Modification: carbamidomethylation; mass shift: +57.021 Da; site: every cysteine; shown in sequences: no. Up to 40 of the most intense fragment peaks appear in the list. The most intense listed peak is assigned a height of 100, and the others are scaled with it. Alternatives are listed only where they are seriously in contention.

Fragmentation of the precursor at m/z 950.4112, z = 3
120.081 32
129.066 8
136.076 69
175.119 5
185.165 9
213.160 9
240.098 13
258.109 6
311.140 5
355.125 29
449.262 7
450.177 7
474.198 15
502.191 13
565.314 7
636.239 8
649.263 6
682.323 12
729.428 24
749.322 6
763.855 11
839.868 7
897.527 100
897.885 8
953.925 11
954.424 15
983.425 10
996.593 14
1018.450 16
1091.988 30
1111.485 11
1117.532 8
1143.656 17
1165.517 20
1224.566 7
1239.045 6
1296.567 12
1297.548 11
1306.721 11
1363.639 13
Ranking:
1. EQDFFFELDAMDHLQSFIADCDR (0.99)
PTMs: only the fixed ones
Elemental formula: C125H177N31O42S2
Calculated mass: 2848.2109 Da
Share of listed intensity explained: 43%
Backbone bonds with an ion: 14 of 22
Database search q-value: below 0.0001
Protein: Putative RNA-binding protein Luc7-like 2 (LUC7L2, Q9Y383)
Position in protein: 77-99
Measured neutral mass: 2848.212 Da
Order not shown by the fragments: E1-Q2, L8-D9, A10-H13, S16-F17, A19-D20, C21-D22
Ion assignments: {"120.081": "F immonium", "1091.988": "y18++", "355.125": "b3-H2O", "1165.517": "y19++", "1018.450": "y17++", "954.424": "y16++ isotope", "240.098": "b2-H2O", "502.191": "b4-H2O", "1296.567": "y21++", "953.925": "y16++", "1111.485": "y9", "983.425": "y8", "636.239": "y5", "450.177": "y3", "839.868": "y14++", "1224.566": "y10", "649.263": "b5-H2O", "1239.045": "y20++", "749.322": "y6", "258.109": "b2", "175.119": "y1"}

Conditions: The material is from Homo sapiens. The sample: material: cell lysate affinity pull-down. Proteolysis was carried out with trypsin. Acquisition details: instrument Q Exactive Plus, fragmentation HCD.